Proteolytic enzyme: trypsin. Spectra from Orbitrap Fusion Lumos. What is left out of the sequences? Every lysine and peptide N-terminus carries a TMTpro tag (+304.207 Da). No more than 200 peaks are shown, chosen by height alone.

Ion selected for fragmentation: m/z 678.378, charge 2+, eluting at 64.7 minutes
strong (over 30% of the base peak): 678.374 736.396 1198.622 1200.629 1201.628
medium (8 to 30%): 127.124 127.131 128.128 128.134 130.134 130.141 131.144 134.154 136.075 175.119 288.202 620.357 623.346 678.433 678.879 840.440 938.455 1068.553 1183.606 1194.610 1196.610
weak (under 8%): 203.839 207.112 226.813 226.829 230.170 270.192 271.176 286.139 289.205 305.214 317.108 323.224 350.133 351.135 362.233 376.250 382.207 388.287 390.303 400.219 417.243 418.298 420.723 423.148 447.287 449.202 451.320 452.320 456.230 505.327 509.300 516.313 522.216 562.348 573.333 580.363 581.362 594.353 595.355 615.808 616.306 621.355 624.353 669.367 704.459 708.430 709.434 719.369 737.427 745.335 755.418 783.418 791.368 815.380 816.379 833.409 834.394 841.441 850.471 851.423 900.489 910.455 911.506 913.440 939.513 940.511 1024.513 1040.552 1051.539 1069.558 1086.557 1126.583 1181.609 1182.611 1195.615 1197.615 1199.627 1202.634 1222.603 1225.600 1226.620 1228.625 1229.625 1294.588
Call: LSDYGVQ(deam)LR, probability 99%
PTMs: deamidation on Q7
Chemical formula: C54[13C]7H99N13[15N]2O19
Monoisotopic mass: 1354.7417 Da
Matched intensity: 61%
Observed mass: 1354.741 Da
Ion assignments: 127.124 [reporter ion], 127.131 [reporter ion], 128.128 [reporter ion], 128.134 [reporter ion], 130.134 [reporter ion], 130.141 [reporter ion], 131.144 [reporter ion], 134.154 [reporter ion], 136.075 [Imm-Y], 175.119 [y1], 270.192 [y2-H2O], 271.176 [y2-NH3], 286.139 [internal GVQ(deam)], 288.202 [y2], 289.205 [y2 isotope], 305.214 [cleaved tag], 390.303 [a1], 400.219 [y3-NH3], 417.243 [y3], 418.298 [b1], 423.148 [internal SDYG], 449.202 [internal YGVQ(deam)], 505.327 [b2], 516.313 [y4], 573.333 [y5], 620.357 [b3], 621.355 [b3 isotope], 669.367 [prec-H2O++], 678.374 [prec++], 678.879 [prec++ isotope], 719.369 [y6-NH3], 736.396 [y6], 783.418 [b4], 833.409 [y7-H2O], 834.394 [y7-NH3], 840.440 [b5], 841.441 [b5 isotope], 851.423 [y7], 938.455 [y8], 939.513 [b6], 940.511 [b6 isotope], 1040.552 [a7], 1068.553 [b7], 1069.558 [b7 isotope]